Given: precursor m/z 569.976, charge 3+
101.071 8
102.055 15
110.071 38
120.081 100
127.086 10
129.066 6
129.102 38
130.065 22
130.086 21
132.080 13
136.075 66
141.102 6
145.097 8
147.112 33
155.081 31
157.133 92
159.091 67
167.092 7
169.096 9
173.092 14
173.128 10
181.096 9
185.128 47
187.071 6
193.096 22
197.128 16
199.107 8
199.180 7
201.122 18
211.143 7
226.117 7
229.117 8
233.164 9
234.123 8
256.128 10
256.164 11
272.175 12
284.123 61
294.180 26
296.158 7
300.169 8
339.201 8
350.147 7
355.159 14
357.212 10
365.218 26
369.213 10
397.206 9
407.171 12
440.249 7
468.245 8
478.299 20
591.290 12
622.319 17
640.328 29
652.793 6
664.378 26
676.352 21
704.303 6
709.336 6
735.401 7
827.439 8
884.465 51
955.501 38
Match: AIATPGEIAGYWLAFK [secure]
Modified residues: none
Chemical formula: C83H122N18O21
Backbone bonds with an ion: 12 of 15
Precursor neutral mass: 1706.906 Da
Identified fragments: 101.07 -> internal AG-CO | 102.06 -> immonium E | 120.08 -> immonium F | 127.09 -> internal PG-CO | 129.07 -> internal AG | 129.10 -> y(1)-H2O | 130.09 -> y(1)-NH3 | 136.08 -> immonium Y | 145.10 -> internal AT-CO | 147.11 -> y(1) | 155.08 -> internal PG | 157.13 -> a(2) | 159.09 -> immonium W | 173.09 -> internal AT | 181.10 -> internal TP-H2O | 185.13 -> b(2) | 187.07 -> internal GE | 199.11 -> internal TP | 256.13 -> internal TPG | 256.16 -> b(3) | 272.18 -> internal WL-CO | 284.12 -> internal PGE | 294.18 -> y(2) | 300.17 -> internal WL | 339.20 -> b(4)-H2O | 350.15 -> internal YW | 357.21 -> b(4) | 365.22 -> y(3) | 397.21 -> internal PGEI | 407.17 -> internal GYW | 468.25 -> internal PGEIA | 478.30 -> y(4) | 622.32 -> b(7)-H2O | 640.33 -> b(7) | 664.38 -> y(5) | 676.35 -> y(12)++ | 735.40 -> b(8)-H2O | 827.44 -> y(6) | 884.47 -> y(7) | 955.50 -> y(8)

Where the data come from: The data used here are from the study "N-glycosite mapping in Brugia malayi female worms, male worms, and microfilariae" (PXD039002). Sample organism: Brugia malayi. Recorded for this sample: material: microfilariae; time: microfilariae; treatment: PNGase F deglycosylation in 18O water; extract: total tryptic peptides (no enrichment). enzyme=trypsin. Spectra from Q Exactive, fragmentation method HCD.